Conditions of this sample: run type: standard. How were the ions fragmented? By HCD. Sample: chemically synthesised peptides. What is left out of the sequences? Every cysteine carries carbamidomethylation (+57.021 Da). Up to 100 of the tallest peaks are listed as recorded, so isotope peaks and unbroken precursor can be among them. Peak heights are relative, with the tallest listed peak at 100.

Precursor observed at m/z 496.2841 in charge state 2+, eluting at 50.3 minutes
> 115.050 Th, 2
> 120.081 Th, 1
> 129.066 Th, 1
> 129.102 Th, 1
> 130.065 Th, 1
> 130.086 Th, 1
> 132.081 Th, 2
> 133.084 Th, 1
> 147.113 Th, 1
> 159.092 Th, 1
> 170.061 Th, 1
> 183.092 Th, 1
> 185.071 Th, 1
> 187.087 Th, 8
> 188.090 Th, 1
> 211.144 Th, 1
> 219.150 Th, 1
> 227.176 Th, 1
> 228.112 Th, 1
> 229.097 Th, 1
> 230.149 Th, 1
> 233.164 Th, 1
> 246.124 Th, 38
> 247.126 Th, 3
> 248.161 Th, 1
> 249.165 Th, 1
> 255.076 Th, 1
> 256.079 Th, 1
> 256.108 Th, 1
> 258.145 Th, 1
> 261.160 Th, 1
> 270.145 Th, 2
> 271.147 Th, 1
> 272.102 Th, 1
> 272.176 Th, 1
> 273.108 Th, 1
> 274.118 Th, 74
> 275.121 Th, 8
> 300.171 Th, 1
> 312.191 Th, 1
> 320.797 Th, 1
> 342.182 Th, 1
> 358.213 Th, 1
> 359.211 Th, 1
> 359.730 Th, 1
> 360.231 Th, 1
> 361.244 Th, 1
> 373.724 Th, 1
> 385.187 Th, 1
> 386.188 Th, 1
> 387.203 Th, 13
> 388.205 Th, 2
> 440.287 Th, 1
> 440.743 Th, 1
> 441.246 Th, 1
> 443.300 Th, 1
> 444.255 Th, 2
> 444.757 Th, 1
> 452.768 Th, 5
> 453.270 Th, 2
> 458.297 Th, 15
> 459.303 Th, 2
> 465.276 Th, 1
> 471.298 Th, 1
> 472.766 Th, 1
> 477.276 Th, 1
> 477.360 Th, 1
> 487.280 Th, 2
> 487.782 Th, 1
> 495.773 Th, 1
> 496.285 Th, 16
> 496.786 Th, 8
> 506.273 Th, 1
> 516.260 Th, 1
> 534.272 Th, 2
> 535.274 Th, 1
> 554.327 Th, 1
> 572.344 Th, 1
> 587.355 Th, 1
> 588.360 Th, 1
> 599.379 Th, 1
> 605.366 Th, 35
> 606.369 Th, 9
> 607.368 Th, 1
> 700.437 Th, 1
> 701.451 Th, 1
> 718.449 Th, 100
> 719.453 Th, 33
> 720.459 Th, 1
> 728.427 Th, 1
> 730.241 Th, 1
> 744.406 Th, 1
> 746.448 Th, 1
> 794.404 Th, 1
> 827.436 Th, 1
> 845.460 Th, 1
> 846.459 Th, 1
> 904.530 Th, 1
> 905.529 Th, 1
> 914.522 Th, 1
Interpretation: SWLFPLTK (confidence 0.99)
Mods: none | Precursor error: -0.2 ppm | Cleavages seen: 7 of 7 | Neutral mass: 990.554 Da | Order taken from the database: none
Peak identities: 120.081 imm(F); 129.102 y1-H2O; 130.086 y1-NH3; 147.113 y1; 159.092 imm(W); 211.144 int(PL); 230.149 y2-H2O; 233.164 int(LF-CO); 246.124 a2; 247.126 a2 isotope; 248.161 y2; 249.165 y2 isotope; 256.108 b2-H2O; 261.160 int(LF); 272.176 int(WL-CO); 274.118 b2; 275.121 b2 isotope; 300.171 int(WL); 312.191 int(PLT); 358.213 int(LFP); 359.211 a3; 359.730 y6(2+); 360.231 y6(2+) isotope; 361.244 y3; 387.203 b3; 388.205 b3 isotope; 440.287 y4-H2O; 444.255 y7-NH3(2+); 444.757 y7-NH3(2+) isotope; 452.768 y7(2+); 453.270 y7(2+) isotope; 458.297 y4; 459.303 y4 isotope; 471.298 int(LFPL); 487.280 precursor-H2O(2+); 487.782 precursor-H2O(2+) isotope; 496.285 precursor(2+); 496.786 precursor(2+) isotope; 506.273 a4; 516.260 b4-H2O; 534.272 b4; 535.274 b4 isotope; 587.355 y5-H2O; 588.360 y5-H2O isotope; 605.366 y5; 606.369 y5 isotope; 607.368 y5 2nd isotope; 700.437 y6-H2O; 718.449 y6; 719.453 y6 isotope; 720.459 y6 2nd isotope; 744.406 b6; 845.460 b7; 846.459 b7 isotope; 904.530 y7; 905.529 y7 isotope